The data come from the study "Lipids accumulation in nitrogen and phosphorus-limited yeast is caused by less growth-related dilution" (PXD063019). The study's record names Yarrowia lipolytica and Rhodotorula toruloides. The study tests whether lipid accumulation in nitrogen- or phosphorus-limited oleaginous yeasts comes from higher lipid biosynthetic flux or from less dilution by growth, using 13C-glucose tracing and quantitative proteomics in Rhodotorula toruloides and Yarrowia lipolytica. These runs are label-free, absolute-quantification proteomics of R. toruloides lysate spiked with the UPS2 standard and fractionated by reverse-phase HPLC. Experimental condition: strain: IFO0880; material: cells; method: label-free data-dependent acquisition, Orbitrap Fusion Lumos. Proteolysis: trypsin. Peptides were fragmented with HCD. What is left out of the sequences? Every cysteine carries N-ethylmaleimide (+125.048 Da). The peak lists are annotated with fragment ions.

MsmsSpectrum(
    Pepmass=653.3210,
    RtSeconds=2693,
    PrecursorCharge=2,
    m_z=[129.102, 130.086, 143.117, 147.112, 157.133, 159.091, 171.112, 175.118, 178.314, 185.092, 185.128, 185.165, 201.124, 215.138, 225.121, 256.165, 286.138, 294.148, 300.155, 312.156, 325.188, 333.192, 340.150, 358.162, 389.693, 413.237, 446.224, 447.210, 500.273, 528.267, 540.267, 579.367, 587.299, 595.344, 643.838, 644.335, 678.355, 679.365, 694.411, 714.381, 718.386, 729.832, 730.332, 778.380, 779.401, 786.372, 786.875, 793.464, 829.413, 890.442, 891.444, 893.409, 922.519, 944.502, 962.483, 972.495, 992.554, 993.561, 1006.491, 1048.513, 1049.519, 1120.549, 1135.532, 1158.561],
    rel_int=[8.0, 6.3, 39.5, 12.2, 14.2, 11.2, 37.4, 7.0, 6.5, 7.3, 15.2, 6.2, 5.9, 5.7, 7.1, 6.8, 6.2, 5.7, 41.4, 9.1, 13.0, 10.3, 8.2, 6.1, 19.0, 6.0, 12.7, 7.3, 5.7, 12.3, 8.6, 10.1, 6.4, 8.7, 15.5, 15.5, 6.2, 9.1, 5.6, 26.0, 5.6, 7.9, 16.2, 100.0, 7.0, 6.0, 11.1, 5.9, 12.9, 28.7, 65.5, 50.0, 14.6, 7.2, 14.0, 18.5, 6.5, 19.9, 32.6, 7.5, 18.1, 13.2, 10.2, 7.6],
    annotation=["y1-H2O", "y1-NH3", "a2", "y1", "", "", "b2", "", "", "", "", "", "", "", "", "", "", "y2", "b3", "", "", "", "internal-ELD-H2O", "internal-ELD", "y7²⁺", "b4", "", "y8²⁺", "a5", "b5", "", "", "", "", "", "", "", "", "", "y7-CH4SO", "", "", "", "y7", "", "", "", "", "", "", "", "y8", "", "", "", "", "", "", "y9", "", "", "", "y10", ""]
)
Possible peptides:
1. GLELDPTNATM[+15.9949]K [very strong, 99%]
Modifications: oxidation on M11
Elemental formula: C54H92N14O21S
Calculated mass: 1304.6282 Da
Error: -0.6 ppm
Explained intensity: 45%
Backbone bonds with an ion: 6 of 11
Measured neutral mass: 1304.627 Da
Order not fixed by the main ion series: G1-L2, P6-T10